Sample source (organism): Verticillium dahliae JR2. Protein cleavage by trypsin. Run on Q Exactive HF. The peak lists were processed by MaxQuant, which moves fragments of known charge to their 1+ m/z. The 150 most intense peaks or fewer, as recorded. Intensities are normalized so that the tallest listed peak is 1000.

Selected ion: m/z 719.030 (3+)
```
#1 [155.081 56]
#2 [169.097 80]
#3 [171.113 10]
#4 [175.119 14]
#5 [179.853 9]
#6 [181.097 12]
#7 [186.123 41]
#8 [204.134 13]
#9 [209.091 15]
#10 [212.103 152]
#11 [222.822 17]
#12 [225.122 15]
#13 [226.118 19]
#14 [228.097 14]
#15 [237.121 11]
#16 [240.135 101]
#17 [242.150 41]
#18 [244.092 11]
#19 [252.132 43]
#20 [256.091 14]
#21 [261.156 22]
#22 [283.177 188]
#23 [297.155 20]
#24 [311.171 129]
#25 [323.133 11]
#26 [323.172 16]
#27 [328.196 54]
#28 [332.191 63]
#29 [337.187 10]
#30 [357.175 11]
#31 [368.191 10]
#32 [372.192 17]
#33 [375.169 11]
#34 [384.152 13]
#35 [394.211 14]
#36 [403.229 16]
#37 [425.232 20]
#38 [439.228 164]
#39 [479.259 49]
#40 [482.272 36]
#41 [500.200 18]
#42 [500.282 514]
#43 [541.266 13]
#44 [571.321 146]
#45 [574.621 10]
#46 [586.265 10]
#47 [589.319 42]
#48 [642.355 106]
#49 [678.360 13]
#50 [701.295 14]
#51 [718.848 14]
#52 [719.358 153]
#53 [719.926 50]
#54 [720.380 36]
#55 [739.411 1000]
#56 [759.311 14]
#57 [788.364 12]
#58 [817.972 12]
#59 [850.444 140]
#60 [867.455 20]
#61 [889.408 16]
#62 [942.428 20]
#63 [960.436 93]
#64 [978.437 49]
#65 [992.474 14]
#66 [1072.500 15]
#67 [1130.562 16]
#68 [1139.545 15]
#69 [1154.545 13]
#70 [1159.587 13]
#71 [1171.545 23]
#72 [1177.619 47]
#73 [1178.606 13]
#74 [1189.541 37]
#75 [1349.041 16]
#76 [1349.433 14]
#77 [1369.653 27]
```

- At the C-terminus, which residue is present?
  Lysine (K).

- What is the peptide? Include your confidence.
  - LQDGTFSGTAPGGVQPAAPAAGGK: 0.99

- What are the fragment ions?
  y2 +GK at 204.13; y3 +G at 261.16; y4 +A at 332.19; y5 +A at 403.23; y6 +P at 500.28; y7 +A at 571.32; y8 +A at 642.36; y9 +P at 739.41; y10 +Q at 867.46; y14 at 1177.62; y14²⁺ at 589.32; b2 +LQ at 242.15; b3 +D at 357.18; b10 at 978.44; b13 +PGG at 1189.54; y2-H2O at 186.12; y10-NH3 at 850.44; b2-NH3 at 225.12; b8-H2O at 788.36; b9-H2O at 889.41; b10-H2O at 960.44; b13-H2O at 1171.55; int PG at 155.08; int AP at 169.10; int PGG at 212.10; int QP at 226.12; int PAA at 240.14; int QD at 244.09; int QPA at 297.16; int PGGV at 311.17; int PAAP at 337.19; int QPAA at 368.19; int PGGVQ at 439.23; int PAAPAA at 479.26

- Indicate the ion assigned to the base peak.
  The ion y9 gives the peak at m/z 739.411; it corresponds to the last 9 residues (PAAPAAGGK), charge 1+.

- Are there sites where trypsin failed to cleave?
  None.